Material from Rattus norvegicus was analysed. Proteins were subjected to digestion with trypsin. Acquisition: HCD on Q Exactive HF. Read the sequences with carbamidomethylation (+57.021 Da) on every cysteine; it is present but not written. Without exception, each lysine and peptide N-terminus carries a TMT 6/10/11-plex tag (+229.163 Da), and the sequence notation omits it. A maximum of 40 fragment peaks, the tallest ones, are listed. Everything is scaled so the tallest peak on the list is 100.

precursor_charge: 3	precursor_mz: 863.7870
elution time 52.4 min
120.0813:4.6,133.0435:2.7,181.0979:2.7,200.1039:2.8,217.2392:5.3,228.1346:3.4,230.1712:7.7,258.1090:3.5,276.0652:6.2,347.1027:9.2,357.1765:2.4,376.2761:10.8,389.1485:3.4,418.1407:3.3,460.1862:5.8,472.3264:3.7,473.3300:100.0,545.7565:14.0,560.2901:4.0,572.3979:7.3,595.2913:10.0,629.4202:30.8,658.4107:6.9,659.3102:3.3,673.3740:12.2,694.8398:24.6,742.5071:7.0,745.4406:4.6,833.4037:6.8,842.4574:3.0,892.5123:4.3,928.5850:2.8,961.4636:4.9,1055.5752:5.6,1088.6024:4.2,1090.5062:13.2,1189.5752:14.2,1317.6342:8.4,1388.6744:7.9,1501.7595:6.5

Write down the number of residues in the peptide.
The peptide is 19 residues long.

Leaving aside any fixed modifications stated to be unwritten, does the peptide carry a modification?
No.

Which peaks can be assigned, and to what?
133.0435 immonium C(cam), 200.1039 internal QA, 228.1346 internal VQ, 230.1712 cleaved tag, 258.1090 internal QE, 276.0652 internal CD, 347.1027 internal CDA, 357.1765 internal QEV, 376.2761 y1, 389.1485 internal ICD, 418.1407 internal CQE, 460.1862 internal AICD, 473.3300 y2, 560.2901 b3, 572.3979 y3, 629.4202 y4, 673.3740 b4, 742.5071 y5, 833.4037 b5, 961.4636 b6, 1088.6024 y8, 1090.5062 b7, 1189.5752 b8, 1317.6342 b9, 1388.6744 b10, 1501.7595 b11

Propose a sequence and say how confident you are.
NSEICQEVQAICDALGVPK [very high, 99%]

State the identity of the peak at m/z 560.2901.
The identity of the m/z 560.2901 peak is b3: the first 3 residues (NSE), charge 1+.

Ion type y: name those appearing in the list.
y1, y2, y3, y4, y5 and y8.

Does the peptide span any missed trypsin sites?
No missed sites.

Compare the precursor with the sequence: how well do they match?
+1.8 ppm, based on a calculated m/z of 863.7854.